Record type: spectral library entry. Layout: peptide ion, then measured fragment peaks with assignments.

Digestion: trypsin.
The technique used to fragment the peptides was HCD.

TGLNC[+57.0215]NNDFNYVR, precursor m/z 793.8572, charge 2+
110.072(131)
129.102(184)
132.077(133)
136.076(176) <immonium Y>
159.077(265) <b2>
171.113(129) <GL internal>
175.119(622) <y1>
216.098(188)
228.135(384) <LN internal>
244.166(387) <a3>
272.162(318) <b3>
274.187(352) <y2>
275.083(199) <NC[+57.0215] internal>
341.183(144)
369.178(156) <b4-NH3>
386.204(231) <b4>
391.236(159)
437.256(365) <y3>
459.176(135)
537.340(173)
551.293(400) <y4>
634.392(717)
698.365(631) <y5>
802.432(999)
813.394(487) <y6>
915.509(252)
920.511(207)
927.434(539) <y7>
928.424(218)
951.444(146)
1016.568(388)
1024.446(165) <y8-NH3>
1041.479(770) <y8>
1184.477(223) <y9-NH3>
1201.514(634) <y9>
1203.485(133)
1298.527(234) <y10-NH3>
1315.550(538) <y10>
1326.514(141)
1360.686(169)
How sure: confident